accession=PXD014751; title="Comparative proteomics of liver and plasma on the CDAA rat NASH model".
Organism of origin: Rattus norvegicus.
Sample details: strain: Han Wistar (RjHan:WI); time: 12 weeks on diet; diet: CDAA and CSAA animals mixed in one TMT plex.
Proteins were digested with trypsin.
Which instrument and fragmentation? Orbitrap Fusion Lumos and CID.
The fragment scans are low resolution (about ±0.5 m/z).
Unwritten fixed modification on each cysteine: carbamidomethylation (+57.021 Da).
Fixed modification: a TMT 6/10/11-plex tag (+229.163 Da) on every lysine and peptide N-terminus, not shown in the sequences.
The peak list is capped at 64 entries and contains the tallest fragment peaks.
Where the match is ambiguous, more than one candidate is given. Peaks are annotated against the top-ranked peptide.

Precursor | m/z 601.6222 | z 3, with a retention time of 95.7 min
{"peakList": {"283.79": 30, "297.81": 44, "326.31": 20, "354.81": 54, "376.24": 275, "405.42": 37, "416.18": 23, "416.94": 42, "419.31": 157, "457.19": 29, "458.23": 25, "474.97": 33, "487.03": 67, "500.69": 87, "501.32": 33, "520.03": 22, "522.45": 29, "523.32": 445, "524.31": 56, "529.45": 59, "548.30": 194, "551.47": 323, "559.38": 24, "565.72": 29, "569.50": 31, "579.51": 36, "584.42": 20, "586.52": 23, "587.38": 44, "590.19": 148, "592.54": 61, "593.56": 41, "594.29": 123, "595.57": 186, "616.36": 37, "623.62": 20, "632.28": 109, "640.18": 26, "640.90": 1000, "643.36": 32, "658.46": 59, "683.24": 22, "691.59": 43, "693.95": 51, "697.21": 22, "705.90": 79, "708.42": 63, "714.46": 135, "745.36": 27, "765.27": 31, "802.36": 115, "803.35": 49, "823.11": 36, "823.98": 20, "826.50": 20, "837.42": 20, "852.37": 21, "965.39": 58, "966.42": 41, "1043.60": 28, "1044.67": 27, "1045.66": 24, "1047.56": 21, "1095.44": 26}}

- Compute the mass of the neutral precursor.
  M = (m/z − 1.00728) × 3 = 1801.845 Da.

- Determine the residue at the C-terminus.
  K = lysine.

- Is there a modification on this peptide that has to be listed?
  No, none.

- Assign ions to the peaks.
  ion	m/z
y1	376.24
y2	523.32
y3	594.29
y4	708.42
y5	837.42
y5^2+	419.31
y9^2+	643.36
b5	765.27
b6	852.37
b8	1095.44
b8^2+	548.30
b10^2+	640.90
b11^2+	714.46
parent-H2O^3+	595.57
y2 M+1	524.31

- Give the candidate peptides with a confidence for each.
  ACGSCSNENAFK
How sure: 99%

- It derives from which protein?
  4-aminobutyrate aminotransferase, mitochondrial (Abat, P50554), residues 162 to 173.

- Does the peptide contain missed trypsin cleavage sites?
  None present.

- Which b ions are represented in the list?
  b5, b6, b8, b10 and b11.